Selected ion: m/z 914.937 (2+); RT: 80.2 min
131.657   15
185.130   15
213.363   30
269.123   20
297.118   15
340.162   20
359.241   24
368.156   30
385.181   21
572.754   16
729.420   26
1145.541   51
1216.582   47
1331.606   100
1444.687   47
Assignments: b4-NH3 = 297.118, y3 = 359.241, b5-NH3 = 368.156, b5 = 385.181, y7 = 729.420, y11 = 1145.541, y12 = 1216.582, y13 = 1331.606, y14 = 1444.687
Likeliest peptide: AGNAALDAGEDDAALDALR, probability 0.90
Calculated monoisotopic mass: 1827.8599 Da
Explained intensity: 76%
Protein match: Cysteine--tRNA ligase (cysS, A0AAJ5SI52)
Location: 372-390

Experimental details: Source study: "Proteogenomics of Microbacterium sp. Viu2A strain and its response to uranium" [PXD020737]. The sample originates from Microbacterium sp. Shotgun proteomics of the bacterium Microbacterium sp. Viu2A exposed to 10 µM uranyl nitrate versus an unexposed control. Cells were sampled 30 min, 4 h and 24 h after exposure, and proteins were identified against a database derived from the strain's complete genome. Experimental condition: strain: Viu2A. Protease for the digest: trypsin. The instrument used was Q Exactive HF.